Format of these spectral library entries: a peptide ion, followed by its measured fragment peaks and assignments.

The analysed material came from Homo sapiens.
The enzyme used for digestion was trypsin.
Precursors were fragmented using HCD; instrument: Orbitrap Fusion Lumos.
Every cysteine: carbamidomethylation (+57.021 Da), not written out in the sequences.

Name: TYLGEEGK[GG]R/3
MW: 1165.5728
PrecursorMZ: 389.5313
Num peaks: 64
110.0710 4
115.0500 4
120.0804 23
129.1018 16
130.0494 5
130.0861 4
136.0753 33 imm Y
139.1230 4
141.0658 5
141.1019 4
143.1177 12 int(LG-CO)
147.1128 8
159.0761 8 int(GE-CO)
171.1125 12 int(LG)
173.1282 18
174.0912 4
175.1186 19 y1
178.2206 25
187.0708 9 int(GE)
187.1441 9
192.1021 6
193.0970 7
201.1230 13
209.1315 4 y2++
216.1130 42
232.1402 5
233.1135 4
233.1651 29
237.1234 100 a2
237.1519 4
249.1601 13
261.1594 12
264.6473 5
265.1187 14 b2
285.1714 19
300.1570 5 int(LGE)
329.1702 8
354.2289 9
356.0713 6
357.0680 4
360.2382 5
417.2578 10 y2
423.7294 5
427.2314 5
428.2298 8
474.2805 26 y3
526.3102 3
540.3174 7
541.3193 8
546.3019 9
585.3120 4 y4-H2O
589.3087 5
603.3231 28 y4
654.3787 4
675.3440 11
703.3511 4
714.3539 7 y5-H2O
732.3674 26 y5
767.4668 3
771.3800 8 y6-H2O
773.3636 4
788.4224 5
789.3901 51 y6
804.4028 10
Confidence in the match: 0.99

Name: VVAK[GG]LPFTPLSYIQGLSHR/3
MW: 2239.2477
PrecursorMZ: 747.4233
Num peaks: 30
163.5091 5
167.0432 6
171.1488 29 a2
176.8165 7
178.2160 100
199.1444 18 b2
249.2509 7
314.1830 12 int(AK[GG])
346.1741 13 int(PFT)
356.2307 14 int(K[GG]L)
399.2133 9 y3
427.2682 24 int(AK[GG]L)
569.3115 21 y5
625.4055 19 b5
633.8550 11
635.8491 22 y11++
682.0476 11
697.3771 37 y6
808.4359 49 y14++
810.4579 19 y7
864.9783 34 b15++
973.5291 19 y8
1060.5562 22 y9
1061.5604 23 y9 13C
1073.6315 16
1270.6896 41 y11
1271.6976 46 y11 13C
1354.7406 8
1615.8517 16 y14
1616.8746 10
Confidence in the match: 0.99